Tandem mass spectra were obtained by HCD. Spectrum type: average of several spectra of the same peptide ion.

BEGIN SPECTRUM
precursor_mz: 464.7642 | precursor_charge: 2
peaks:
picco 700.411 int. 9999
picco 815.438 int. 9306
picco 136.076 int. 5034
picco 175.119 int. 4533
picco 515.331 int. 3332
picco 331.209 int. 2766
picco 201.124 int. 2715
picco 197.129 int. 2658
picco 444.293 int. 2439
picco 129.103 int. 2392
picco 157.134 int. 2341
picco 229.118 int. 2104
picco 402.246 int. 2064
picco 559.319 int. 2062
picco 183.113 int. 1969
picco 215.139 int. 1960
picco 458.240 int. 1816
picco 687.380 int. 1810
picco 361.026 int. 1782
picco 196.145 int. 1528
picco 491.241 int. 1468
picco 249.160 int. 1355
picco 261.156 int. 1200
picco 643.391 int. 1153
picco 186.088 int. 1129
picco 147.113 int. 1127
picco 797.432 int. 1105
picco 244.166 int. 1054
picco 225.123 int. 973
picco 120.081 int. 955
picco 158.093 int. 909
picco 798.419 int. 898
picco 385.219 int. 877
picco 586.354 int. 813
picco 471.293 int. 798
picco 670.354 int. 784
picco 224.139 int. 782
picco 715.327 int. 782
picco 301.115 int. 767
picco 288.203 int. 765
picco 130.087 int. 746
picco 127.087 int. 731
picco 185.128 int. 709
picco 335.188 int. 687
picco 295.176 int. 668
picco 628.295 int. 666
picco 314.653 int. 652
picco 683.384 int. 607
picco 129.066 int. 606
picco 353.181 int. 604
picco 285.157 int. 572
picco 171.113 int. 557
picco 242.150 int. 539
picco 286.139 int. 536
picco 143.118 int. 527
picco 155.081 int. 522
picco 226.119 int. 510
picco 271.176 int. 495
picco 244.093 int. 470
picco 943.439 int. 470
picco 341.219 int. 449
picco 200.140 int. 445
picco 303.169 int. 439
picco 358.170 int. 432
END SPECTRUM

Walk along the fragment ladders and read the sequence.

Neutral precursor mass: 927.514 Da, from m/z 464.7642 at charge 2+.

y ladder as read from the C-terminus, with water plus a proton (19.018) as the base:
y1 175.119: +156.101 = R
y2 288.203: +113.084 = L/I
y3 402.246: +114.043 = N
y4 515.331: +113.085 = L/I
y5 643.391: +128.060 = Q
y6 700.411: +57.020 = G
y7 815.438: +115.027 = D
Remainder from the last y ion to MH+: 113.08 = L/I

Starting from a proton (1.007), the b series reads from the N-terminus:
b2 229.118: +228.111 = tentatively D + L/I, or E + V, or M + P, order unknown
b3 286.139: +57.021 = G

It matches IDGQINLR, which is 927.514 Da by calculation. Note that the steps do not separate L from I.

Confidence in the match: confident
Interpreted peaks:
- y1-17, 158.093
- y1, 175.119
- int. GQ, 186.088
- a2, 201.124
- b2, 229.118
- int. QI, 242.150
- y2-17, 271.176
- b3, 286.139
- y2, 288.203
- int. DGQ, 301.115
- int. INL, 341.219
- y3-17, 385.219
- y3, 402.246
- y4, 515.331
- y5, 643.391
- y6-17, 683.384
- y6, 700.411
- y7-18, 797.432
- y7-17, 798.419
- y7, 815.438